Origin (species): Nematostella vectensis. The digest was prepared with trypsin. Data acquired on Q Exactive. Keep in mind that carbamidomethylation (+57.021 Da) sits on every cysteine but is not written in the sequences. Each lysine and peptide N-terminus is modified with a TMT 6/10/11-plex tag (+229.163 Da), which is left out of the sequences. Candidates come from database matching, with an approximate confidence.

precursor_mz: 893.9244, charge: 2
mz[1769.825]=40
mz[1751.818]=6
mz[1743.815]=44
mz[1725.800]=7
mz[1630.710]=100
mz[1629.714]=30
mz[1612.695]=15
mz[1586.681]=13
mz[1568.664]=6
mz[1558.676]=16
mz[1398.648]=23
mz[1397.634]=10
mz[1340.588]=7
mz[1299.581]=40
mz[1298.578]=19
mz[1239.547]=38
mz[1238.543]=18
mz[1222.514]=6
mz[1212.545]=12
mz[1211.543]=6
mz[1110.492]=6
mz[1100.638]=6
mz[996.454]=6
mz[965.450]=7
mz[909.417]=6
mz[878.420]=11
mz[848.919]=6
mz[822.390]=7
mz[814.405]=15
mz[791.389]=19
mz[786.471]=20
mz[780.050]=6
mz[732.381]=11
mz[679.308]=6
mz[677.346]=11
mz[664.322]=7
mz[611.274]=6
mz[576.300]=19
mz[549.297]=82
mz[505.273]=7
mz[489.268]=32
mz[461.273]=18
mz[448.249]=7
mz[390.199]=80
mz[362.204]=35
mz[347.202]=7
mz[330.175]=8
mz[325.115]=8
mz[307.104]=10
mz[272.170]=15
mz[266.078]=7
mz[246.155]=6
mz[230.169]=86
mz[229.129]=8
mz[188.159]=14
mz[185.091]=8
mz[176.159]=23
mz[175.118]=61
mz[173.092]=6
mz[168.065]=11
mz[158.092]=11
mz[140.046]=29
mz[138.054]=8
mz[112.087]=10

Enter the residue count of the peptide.
15 residues.

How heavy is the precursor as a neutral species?
It is 1785.834 Da, since (m/z − 1.00728) × 2 gives that value.

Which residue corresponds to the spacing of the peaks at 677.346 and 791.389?
With a residue mass of 114.043, asparagine (N) matches the gap of 114.043.

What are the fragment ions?
imm(R-NH3) 112.087; y1-NH3 158.092; internal-TA 173.092; y1 175.118; y2-NH3 229.129; tag ion 230.169; y2 246.155; y3-NH3 330.175; y3 347.202; a1 362.204; b1 390.199; y4 448.249; a2 461.273; b2 489.268; y5 549.297; b3 576.300; y6 664.322; b4 677.346; b5 791.389; y8 822.390; b6 878.420; y9 909.417; b7 965.450; y10 996.454; y11 1110.492; y12 1211.543; b10 1238.543; y13 1298.578; y14 1397.634

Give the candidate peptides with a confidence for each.
CVSTNSSGTDTTTAR - confident, 99%

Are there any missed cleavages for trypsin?
Zero missed sites.

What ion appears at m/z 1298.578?
That peak, m/z 1298.578, is y13: the last 13 residues (STNSSGTDTTTAR), charge 1+.

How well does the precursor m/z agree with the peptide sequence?
-1.3 ppm, based on a calculated m/z of 893.9256.

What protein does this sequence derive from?
Ig-like domain-containing protein (NEMVEDRAFT_v1g80630, A7RGL3), residues 90 to 104.